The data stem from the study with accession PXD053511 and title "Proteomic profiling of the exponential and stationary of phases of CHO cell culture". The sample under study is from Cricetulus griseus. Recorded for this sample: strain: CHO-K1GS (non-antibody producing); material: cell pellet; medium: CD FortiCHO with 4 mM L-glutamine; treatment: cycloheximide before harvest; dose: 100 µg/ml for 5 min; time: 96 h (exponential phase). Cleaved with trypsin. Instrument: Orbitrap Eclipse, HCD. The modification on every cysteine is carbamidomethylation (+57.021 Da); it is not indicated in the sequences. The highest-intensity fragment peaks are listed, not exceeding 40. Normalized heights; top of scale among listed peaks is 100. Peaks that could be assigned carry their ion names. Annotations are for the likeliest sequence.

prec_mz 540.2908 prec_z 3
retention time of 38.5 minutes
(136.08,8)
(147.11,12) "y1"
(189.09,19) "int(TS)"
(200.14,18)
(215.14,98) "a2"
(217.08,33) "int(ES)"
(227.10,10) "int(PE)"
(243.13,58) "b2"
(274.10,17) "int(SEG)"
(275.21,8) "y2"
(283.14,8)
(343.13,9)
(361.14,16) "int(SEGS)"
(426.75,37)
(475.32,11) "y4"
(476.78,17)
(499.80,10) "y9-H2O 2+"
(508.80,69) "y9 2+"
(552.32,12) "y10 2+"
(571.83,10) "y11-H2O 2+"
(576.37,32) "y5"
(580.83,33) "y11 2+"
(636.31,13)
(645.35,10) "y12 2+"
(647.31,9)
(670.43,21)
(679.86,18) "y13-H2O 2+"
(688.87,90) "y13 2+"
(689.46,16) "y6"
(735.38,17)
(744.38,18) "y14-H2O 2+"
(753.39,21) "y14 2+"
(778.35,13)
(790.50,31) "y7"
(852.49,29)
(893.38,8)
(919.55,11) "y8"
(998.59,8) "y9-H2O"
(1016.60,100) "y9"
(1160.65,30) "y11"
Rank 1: LESEGSPETLTSLKK 99%
PTMs: none | Chemical formula: C69H119N17O27 | Share of listed intensity explained: 80% | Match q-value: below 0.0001